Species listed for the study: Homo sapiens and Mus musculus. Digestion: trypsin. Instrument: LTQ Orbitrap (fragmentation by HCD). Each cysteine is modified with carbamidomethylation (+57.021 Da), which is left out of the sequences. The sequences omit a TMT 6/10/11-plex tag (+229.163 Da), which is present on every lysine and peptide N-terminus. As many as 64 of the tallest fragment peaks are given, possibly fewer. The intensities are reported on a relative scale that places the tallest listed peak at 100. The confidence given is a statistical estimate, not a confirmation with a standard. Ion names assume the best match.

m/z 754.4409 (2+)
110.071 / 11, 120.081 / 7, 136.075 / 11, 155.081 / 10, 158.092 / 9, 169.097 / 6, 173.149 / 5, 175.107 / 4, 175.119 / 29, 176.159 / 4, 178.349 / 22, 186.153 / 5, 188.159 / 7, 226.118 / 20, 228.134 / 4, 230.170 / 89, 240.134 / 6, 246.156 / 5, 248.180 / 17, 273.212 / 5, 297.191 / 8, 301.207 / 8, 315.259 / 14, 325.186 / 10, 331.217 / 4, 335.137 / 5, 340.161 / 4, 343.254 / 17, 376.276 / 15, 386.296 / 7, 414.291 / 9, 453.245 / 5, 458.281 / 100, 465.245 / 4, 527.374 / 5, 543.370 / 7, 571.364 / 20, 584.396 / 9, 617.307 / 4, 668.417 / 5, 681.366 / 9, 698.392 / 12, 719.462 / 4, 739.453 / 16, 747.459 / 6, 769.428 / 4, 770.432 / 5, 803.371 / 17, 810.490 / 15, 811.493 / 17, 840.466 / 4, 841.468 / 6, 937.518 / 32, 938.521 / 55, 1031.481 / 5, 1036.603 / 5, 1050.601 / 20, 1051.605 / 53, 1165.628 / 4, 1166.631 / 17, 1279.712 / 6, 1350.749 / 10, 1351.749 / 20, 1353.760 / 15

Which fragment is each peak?
175.119 → y1 +R
246.156 → y2 +A
698.392 → y7
769.428 → y8 +A
840.466 → y9 +A
937.518 → y10 +P
1050.601 → y11 +L
1165.628 → y12 +D
343.254 → b1 +L
458.281 → b2 +D
571.364 → b3 +L
668.417 → b4 +P
739.453 → b5 +A
810.490 → b6 +A
158.092 → y1-NH3
681.366 → y7-NH3
315.259 → a1
543.370 → a3
226.118 → int(APG)
228.134 → int(GAV)
240.134 → int(PAA)
325.186 → int(PGAV)
453.245 → int(PGAVQ)
465.245 → int(PAAPGA)
230.170 → cleaved tag

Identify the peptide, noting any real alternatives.
LDLPAAPGAVQAR
Conf.: 0.99

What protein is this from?
PHD and RING finger domain-containing protein 1 (PHRF1, Q9P1Y6, Homo sapiens), residues 602 to 614.

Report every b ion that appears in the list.
b1, b2, b3, b4, b5 and b6.